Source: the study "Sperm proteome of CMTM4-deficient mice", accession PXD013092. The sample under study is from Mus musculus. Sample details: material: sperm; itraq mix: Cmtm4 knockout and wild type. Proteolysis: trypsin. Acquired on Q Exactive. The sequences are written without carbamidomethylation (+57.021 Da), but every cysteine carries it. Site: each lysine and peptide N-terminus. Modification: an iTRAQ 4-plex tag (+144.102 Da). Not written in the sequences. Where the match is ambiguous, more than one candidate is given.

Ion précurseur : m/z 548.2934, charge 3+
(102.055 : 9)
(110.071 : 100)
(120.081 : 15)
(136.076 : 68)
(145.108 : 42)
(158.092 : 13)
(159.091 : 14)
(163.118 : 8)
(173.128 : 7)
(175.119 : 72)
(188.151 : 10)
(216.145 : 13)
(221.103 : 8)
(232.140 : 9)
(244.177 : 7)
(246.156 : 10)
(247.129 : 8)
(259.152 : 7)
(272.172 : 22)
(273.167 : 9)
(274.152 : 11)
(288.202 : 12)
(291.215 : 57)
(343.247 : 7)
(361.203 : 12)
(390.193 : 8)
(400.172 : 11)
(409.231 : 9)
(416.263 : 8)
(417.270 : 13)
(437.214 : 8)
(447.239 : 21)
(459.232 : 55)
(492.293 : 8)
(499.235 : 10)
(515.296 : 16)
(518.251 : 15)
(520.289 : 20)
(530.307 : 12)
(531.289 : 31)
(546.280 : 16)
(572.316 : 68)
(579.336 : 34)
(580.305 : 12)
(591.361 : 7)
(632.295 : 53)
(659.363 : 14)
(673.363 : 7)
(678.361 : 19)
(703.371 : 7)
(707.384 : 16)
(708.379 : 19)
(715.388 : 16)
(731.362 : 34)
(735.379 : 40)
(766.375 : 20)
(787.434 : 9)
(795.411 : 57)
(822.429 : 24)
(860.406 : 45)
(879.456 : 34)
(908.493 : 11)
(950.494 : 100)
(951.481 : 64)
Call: QADLYISEGLHPR
P(correct): 0.99
Alternatives: -
Precursor mass error: -0.8 ppm; Backbone bonds with an ion: 10 of 12; Measured neutral mass: 1641.858 Da
Explained peaks: y1 = 175.119, y2 = 272.172, y3 = 409.231, y5 = 579.336, y6 = 708.379, y7 = 795.411, y8 = 908.493, b1 = 273.167, b3 = 459.232, b4 = 572.316, b5 = 735.379, y1-NH3 = 158.092, a5 = 707.384, EGLH internal = 437.214, imm E = 102.055, imm H = 110.071, imm Y = 136.076, whole tag = 145.108